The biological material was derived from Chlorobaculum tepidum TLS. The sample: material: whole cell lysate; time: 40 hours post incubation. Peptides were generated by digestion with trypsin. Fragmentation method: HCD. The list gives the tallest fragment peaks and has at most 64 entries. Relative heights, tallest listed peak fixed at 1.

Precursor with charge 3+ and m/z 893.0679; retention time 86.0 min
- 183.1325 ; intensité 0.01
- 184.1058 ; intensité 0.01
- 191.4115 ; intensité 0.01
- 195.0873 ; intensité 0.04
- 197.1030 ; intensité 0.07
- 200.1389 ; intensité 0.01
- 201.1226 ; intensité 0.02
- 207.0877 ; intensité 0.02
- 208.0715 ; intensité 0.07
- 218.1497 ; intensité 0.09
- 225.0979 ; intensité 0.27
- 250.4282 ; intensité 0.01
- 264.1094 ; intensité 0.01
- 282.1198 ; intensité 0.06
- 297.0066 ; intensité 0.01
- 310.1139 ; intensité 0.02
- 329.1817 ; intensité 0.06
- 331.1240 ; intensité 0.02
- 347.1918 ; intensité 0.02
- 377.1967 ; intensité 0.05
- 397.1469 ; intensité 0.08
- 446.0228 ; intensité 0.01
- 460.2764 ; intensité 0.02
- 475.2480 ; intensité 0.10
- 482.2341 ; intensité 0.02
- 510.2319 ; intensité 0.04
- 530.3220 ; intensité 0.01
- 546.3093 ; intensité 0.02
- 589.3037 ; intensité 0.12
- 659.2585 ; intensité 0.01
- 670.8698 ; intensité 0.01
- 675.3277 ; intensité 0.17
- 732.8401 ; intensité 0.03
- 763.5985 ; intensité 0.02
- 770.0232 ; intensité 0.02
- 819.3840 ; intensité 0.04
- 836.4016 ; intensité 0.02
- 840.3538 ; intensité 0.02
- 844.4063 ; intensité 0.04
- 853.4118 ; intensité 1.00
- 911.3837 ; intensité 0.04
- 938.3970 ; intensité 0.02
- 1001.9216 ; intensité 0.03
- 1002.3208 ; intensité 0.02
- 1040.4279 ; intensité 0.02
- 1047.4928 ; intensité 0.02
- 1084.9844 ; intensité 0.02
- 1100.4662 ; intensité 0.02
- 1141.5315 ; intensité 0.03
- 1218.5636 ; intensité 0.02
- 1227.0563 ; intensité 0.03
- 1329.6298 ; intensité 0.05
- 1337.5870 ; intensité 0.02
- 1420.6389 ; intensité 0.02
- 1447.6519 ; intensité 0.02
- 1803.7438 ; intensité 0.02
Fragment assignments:
- 197.10: a2
- 200.14: y2-H2O
- 201.12: y2-NH3
- 207.09: b2-H2O
- 218.15: y2
- 225.10: b2
- 264.11: b3-H2O
- 282.12: b3
- 310.11: HGD internal
- 329.18: y3-H2O
- 331.12: SEN internal
- 347.19: y3
- 397.15: b4
- 460.28: y4
- 482.23: a5
- 510.23: b5
- 819.38: y14²⁺
- 840.35: b8
- 911.38: b9
- 1001.92: b18²⁺
- 1040.43: b10
- 1100.47: b20-H2O²⁺
- 1227.06: y22²⁺
Proposed peptides:
  SHGDLSENAEYDAAREEQSQLEAK (prob. 0.90)
Formula: C109H169N33O46; Calculated mass: 2676.1899 Da; Share of listed intensity explained: 33%; Cleavages seen: 11 of 23; Taxon: Chlorobaculum tepidum; Measured neutral mass: 2676.182 Da; Residues the ladder does not order: S1-H2, S6-N8, Y11-Q18, S19-Q20, A23-K24